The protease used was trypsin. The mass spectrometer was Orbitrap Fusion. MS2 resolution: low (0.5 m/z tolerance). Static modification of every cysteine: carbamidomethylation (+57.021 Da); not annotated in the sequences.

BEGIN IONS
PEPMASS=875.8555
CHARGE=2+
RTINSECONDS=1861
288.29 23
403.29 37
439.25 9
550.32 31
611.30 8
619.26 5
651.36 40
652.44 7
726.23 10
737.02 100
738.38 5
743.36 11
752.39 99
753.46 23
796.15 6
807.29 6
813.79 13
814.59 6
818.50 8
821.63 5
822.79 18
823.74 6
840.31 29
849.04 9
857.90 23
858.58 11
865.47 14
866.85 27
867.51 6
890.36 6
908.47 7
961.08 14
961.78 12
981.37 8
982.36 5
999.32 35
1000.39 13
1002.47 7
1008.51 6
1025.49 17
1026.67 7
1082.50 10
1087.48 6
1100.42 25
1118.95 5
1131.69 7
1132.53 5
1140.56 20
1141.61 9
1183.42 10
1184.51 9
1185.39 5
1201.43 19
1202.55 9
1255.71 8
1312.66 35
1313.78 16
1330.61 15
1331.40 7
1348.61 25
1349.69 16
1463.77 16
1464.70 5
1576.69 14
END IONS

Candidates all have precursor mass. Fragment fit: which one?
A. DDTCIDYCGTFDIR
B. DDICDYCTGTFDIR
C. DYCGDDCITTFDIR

Final answer: C, DYCGDDCITTFDIR. The number of matched b and y ions is 10 for A, 12 for B and 21 for C.

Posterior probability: 99%
Peak identities: [(288.29, "y2+"), (403.29, "y3+"), (550.32, "y4+"), (651.36, "y5+"), (752.39, "y6+"), (865.47, "y7+"), (1025.49, "y8+"), (1140.56, "y9+"), (1255.71, "y10+"), (1312.66, "y11+"), (737.02, "y12++"), (818.50, "y13++"), (439.25, "b3+"), (611.30, "b5+"), (726.23, "b6+"), (999.32, "b8+"), (1100.42, "b9+"), (1201.43, "b10+"), (1348.61, "b11+"), (1576.69, "b13+"), (1008.51, "y8-NH3+"), (619.26, "y10-H2O++"), (981.37, "b8-H2O+"), (1183.42, "b10-H2O+"), (866.85, "prec-H2O++"), (652.44, "y5+ M+1"), (753.46, "y6+ M+1"), (1000.39, "b8+ M+1"), (1026.67, "y8+ M+1"), (1141.61, "y9+ M+1"), (1202.55, "b10+ M+1"), (1313.78, "y11+ M+1"), (1349.69, "b11+ M+1")]